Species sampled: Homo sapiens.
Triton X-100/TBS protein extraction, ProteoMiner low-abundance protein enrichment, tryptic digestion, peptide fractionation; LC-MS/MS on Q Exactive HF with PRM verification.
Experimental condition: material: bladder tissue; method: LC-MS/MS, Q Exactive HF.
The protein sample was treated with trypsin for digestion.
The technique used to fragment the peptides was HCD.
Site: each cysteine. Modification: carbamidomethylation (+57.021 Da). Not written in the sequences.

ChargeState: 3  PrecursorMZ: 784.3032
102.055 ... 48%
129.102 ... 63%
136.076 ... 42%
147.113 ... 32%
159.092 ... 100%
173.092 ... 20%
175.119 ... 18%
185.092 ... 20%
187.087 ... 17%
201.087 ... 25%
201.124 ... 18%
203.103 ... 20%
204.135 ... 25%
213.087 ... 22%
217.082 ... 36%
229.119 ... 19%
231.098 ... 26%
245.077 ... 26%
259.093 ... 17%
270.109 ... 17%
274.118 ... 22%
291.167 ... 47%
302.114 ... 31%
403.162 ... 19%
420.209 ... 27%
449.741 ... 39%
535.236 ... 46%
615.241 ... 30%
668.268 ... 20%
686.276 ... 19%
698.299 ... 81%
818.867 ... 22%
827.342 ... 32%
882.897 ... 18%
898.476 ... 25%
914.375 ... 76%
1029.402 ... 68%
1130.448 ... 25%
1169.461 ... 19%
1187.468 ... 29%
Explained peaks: 147.113: y(1) +K | 204.135: y(2) +G | 291.167: y(3) +S | 420.209: y(4) +E | 535.236: y(5) +D | 698.299: y(6) +Y | 827.342: y(7) +E | 914.375: y(8) +S | 1029.402: y(9) +D | 1130.448: y(10) +T | 1187.468: y(11) +G | 231.098: b(2) +ET | 129.102: y(1)-18 | 1169.461: y(11)-18 | 213.087: b(2)-18 | 615.241: b(5)-18 | 686.276: b(6)-18 | 102.055: a(1) | 203.103: a(2) | 173.092: internal TA | 201.087: internal AE | 217.082: internal DT | 245.077: internal ED | 259.093: internal EE | 274.118: internal WD-28 | 302.114: internal WD | 403.162: internal TWD | 136.076: Imm-Y | 159.092: Imm-W
Top candidate: ETWDTAEEDSGTDSEYDESGK - 99%
PTMs: none
Molecular formula: C95H135N23O47
Share of listed intensity explained: 82%
Cleavages seen: 12 of 20
Protein: Ubiquitin carboxyl-terminal hydrolase 47 (USP47, Q96K76)
Position in protein: 1004-1024